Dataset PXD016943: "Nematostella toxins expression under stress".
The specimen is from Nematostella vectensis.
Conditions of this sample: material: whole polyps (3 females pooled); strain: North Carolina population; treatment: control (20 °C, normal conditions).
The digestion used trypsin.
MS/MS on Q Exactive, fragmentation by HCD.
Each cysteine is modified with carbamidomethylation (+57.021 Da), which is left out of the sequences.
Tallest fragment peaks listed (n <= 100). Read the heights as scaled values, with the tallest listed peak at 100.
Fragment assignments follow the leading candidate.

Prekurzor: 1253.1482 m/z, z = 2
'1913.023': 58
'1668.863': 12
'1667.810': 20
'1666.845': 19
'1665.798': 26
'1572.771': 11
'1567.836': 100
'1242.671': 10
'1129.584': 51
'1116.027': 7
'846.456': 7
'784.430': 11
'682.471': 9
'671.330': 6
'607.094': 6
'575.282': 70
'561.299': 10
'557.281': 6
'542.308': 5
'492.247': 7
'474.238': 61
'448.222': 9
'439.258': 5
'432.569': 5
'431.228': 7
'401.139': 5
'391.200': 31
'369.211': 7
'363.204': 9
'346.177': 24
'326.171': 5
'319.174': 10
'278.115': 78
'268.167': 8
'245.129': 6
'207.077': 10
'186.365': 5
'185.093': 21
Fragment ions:
y3 319.17
y4 448.22
y5 561.30
y8 846.46
y11 1129.58
y12 1242.67
y15 1567.84
y15 2+ 784.43
y16 1668.86
y18 1913.02
b1 207.08
b2 278.12
b3 391.20
b4 492.25
b4-H2O 474.24
b5-H2O 575.28
a3 363.20
int PF 245.13
int PVE 326.17
int TPF 346.18
int PVEL 439.26
First choice: (carb)-YALTTPFTPVELPADATLLESGR (prob. 0.90)
Elemental formula: C113H177N27O37
Theoretical neutral mass: 2504.2799 Da
Error: +0.8 ppm
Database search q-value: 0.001
Protein match: Uncharacterized protein (NEMVEDRAFT_v1g213955, A7SL33)
Protein positions: 95-117
Species: Nematostella vectensis
Order not fixed by the main ion series: P6-F7, P9-E11, P13-D15, A16-L18, S21-R23